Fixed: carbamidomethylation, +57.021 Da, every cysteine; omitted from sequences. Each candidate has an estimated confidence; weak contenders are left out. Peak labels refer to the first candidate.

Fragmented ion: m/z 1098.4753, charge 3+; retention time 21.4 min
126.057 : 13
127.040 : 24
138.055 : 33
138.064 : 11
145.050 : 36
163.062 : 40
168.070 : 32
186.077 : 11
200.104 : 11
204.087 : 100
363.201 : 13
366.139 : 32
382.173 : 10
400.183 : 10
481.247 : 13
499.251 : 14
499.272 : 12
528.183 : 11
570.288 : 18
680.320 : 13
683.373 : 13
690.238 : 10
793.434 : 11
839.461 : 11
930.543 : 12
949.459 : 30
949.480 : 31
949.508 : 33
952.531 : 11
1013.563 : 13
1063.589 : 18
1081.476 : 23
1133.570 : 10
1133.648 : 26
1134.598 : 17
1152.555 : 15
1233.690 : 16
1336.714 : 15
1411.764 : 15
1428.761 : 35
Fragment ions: no ion series assigned
Top hit: unassigned

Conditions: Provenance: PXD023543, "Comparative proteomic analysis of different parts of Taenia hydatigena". The sample derives from Taenia hydatigena. The proteins underwent trypsin digestion. Mass spectrometer: TripleTOF 5600.